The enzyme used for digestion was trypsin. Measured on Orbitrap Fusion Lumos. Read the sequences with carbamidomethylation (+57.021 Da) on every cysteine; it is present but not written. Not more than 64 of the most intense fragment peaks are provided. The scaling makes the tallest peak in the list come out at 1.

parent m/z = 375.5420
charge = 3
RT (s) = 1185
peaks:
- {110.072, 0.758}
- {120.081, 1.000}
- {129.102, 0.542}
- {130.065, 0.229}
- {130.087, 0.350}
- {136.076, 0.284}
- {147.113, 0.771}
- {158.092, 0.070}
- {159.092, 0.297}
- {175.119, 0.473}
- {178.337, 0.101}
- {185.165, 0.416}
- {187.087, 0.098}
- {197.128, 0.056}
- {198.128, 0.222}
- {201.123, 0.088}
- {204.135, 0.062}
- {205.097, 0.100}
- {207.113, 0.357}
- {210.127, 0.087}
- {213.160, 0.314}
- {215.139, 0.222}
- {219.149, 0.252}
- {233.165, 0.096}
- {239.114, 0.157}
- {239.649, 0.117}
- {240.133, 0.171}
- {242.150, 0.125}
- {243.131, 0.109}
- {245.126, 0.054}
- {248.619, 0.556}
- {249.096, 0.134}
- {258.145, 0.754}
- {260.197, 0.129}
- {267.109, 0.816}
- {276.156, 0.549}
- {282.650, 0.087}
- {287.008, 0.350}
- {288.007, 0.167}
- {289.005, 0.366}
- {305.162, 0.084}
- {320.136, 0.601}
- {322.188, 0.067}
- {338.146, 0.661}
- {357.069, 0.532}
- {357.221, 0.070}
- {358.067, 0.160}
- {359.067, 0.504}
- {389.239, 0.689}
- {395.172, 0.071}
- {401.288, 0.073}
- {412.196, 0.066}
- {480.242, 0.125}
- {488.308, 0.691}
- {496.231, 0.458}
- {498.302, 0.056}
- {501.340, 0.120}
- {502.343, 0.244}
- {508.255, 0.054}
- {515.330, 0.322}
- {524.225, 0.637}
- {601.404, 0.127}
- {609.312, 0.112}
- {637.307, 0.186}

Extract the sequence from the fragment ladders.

The precursor, m/z 375.5420 with charge state 3+, has neutral mass 1123.604 Da.

Series: y; read from: C-terminus; start: water plus a proton (19.018):
y1 147.113: +128.095 = K
y2 276.156: +129.043 = E
y3 389.239: +113.083 = L/I
y4 488.308: +99.069 = V
From the last y ion to the intact peptide (MH+): 636.30 = an unassigned stretch

The b ions, taken from the N-terminus, build up from a proton (1.007):
b2 267.109: +266.102 = a gap consistent with E + H
b3 338.146: +71.037 = A
b4 524.225: +186.079 = W
b5 637.307: +113.082 = L/I

Together the steps give [266.102]AWLVLEK, with each open stretch written as its mass. Any L could be I.

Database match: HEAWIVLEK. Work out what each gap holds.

HE accounts for the 266.102 gap (calc. 266.102).
The peptide's calculated mass is 1123.603 Da.

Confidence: 99%
Fragment matches:
147.11 y1
276.16 y2
389.24 y3
488.31 y4
267.11 b2
338.15 b3
524.23 b4
637.31 b5
129.10 y1-H2O
130.09 y1-NH3
258.15 y2-H2O
249.10 b2-H2O
320.14 b3-H2O
239.11 a2
496.23 a4
609.31 a5
185.17 internal IV-CO
213.16 internal IV
110.07 immonium H
159.09 immonium W